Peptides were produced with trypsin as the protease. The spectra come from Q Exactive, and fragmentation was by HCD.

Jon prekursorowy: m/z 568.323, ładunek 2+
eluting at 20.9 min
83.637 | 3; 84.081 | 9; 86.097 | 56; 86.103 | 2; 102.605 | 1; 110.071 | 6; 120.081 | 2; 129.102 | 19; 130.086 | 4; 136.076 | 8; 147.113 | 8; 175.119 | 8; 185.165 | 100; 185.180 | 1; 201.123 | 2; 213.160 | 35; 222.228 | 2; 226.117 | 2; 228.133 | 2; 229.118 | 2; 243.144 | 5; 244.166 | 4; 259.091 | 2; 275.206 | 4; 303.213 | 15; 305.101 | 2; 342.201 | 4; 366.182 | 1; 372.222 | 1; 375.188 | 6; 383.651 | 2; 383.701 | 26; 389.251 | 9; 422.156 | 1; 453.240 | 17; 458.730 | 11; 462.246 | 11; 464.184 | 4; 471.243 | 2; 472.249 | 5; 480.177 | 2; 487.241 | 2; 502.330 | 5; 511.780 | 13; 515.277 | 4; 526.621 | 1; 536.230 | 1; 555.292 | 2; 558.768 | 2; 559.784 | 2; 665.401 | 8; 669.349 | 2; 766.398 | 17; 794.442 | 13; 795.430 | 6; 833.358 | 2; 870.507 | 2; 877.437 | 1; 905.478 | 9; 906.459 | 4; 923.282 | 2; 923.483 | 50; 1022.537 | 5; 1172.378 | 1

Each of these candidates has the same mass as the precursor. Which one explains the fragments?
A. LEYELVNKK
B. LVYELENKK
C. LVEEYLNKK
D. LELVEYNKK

(C)

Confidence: 99%
What each peak is: 185.165 [a_2], 86.097 [Imm-L/I], 923.483 [y_7], 213.160 [b_2], 129.102 [y_1-H2O], 453.240 [b_4-H2O], 511.780 [y_8(2+)], 794.442 [y_6], 462.246 [y_7(2+)], 389.251 [y_3], 905.478 [y_7-H2O], 84.081 [Imm-K-NH3], 147.113 [y_1], 136.076 [Imm-Y], 665.401 [y_5], 243.144 [NK internal], 1022.537 [y_8], 502.330 [y_4], 906.459 [y_7-NH3], 342.201 [b_3], 275.206 [y_2], 130.086 [y_1-NH3], 201.123 [VE-CO internal], 228.133 [LN internal], 229.118 [VE internal], 259.091 [EE internal], 471.243 [b_4], 372.222 [y_3-NH3], 422.156 [EEY internal]